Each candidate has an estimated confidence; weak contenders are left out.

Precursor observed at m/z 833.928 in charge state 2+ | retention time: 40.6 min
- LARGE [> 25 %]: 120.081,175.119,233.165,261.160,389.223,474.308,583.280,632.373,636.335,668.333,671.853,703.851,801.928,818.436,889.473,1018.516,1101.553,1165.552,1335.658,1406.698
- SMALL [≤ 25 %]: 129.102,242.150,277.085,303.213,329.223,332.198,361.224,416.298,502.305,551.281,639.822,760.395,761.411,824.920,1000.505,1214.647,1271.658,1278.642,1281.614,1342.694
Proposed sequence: FLAGLM[Oxidation]EAGESELKR
Confidence in the match: 99%
Mods: oxidation on M6
Chemical formula: C72H119N19O24S
Calculated mass: 1665.8396 Da
Share of listed intensity explained: 97%
Cleavages seen: 13 of 14
Protein: T-cell surface glycoprotein CD1e, membrane-associated (CD1E, P15812)
Protein positions: 193-207
Species: Homo sapiens
Precursor neutral mass: 1665.841 Da
Residues the ladder does not order: S11-E12
Peak assignments:
175.119,y1
303.213,y2
416.298,y3
632.373,y5
761.411,y6
818.436,y7
889.473,y8
1018.516,y9
1165.552,y10
583.280,y10++
1278.642,y11
639.822,y11++
1335.658,y12
668.333,y12++
1406.698,y13
703.851,y13++
760.395,y14++
261.160,b2
332.198,b3
389.223,b4
502.305,b5
1000.505,y9-H2O
1101.553,y10-CH4SO
551.281,y10-CH4SO++
1271.658,y12-CH4SO
636.335,y12-CH4SO++
1342.694,y13-CH4SO
671.853,y13-CH4SO++
233.165,a2
361.224,a4
474.308,a5
801.928,precursor-CH4SO++
824.920,precursor-H2O++
242.150,int(LAG)
277.085,int(M[Oxidation]E)
120.081,imm. F

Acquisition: Derived from Homo sapiens. Digestion of the proteins employed trypsin. The technique used to fragment the peptides was HCD.